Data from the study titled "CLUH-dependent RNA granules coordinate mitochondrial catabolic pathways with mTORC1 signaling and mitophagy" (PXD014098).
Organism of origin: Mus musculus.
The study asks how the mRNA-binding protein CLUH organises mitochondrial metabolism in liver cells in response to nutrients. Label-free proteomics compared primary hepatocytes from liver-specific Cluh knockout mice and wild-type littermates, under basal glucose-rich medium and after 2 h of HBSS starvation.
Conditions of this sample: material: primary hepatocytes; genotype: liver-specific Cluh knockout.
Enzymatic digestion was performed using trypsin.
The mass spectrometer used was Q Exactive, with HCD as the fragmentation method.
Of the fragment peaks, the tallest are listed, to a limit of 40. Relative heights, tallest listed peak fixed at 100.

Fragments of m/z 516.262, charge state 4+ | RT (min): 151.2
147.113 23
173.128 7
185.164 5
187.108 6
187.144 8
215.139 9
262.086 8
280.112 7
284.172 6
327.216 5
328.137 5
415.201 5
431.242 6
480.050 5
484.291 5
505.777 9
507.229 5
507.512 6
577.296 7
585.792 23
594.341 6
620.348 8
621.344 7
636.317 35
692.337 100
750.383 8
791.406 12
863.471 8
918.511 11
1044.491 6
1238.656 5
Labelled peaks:
* 147.113 = y_1 +K
* 284.172 = y_2 +H
* 484.291 = y_4 +VT
* 621.344 = y_5 +H
* 750.383 = y_6 +E
* 863.471 = y_7 +L
* 505.777 = y_8++ +F
* 585.792 = y_9++ +C(cam)
* 636.317 = y_10++ +T
* 327.216 = b_3 +GRI
* 692.337 = b_6 +YSD
* 791.406 = b_7 +V
* 262.086 = int(TC(cam))
Call: GRIYSDVTC(cam)FLEHVTHK
ID confidence: 0.99
Modified residues: carbamidomethylation on C9
Formula: C91H140N26O27S
Theoretical neutral mass: 2061.0102 Da
Matched intensity: 68%
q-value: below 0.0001
From protein: Alpha-mannosidase 2 (Man2a1, P27046)
Residues: 833-849
Observed mass: 2061.019 Da